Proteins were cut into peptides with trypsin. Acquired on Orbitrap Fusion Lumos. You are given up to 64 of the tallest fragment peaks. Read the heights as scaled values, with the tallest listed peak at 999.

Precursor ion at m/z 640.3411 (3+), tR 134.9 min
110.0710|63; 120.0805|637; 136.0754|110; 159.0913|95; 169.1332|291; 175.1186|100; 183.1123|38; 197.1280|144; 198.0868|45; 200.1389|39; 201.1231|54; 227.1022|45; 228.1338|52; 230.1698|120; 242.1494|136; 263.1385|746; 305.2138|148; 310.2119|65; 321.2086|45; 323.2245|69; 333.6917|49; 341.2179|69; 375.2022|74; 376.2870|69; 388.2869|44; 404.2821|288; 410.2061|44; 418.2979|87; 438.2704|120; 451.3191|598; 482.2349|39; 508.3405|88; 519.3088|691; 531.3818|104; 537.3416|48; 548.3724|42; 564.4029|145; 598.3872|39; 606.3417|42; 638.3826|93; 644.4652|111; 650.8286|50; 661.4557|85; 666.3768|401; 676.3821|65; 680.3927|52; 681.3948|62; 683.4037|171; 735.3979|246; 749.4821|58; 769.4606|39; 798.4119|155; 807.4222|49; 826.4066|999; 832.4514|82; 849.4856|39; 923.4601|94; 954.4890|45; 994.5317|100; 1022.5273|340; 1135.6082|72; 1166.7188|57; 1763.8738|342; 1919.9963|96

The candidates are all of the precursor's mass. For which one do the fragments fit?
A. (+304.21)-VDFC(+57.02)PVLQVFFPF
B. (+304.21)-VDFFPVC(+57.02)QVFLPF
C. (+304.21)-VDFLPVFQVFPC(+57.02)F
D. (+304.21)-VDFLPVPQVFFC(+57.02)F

The answer is (+304.21)-VDFC(+57.02)PVLQVFFPF, option A. Number of matched b and y ions: 9 for A, 4 for B, 3 for C and 3 for D.

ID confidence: 99%
Annotated peaks:
263.1385,y2
410.2061,y3
404.2821,b1
519.3088,b2
666.3768,b3
826.4066,b4
923.4601,b5
1022.5273,b6
1135.6082,b7
376.2870,a1
638.3826,a3
798.4119,a4
994.5317,a6
169.1332,internal-PV-CO
197.1280,internal-PV
200.1389,internal-QV-CO
228.1338,internal-QV
242.1494,internal-LQ
310.2119,internal-PVL
341.2179,internal-VLQ
375.2022,internal-QVF
438.2704,internal-PVLQ
537.3416,internal-PVLQV
120.0805,immonium F
305.2138,tag ion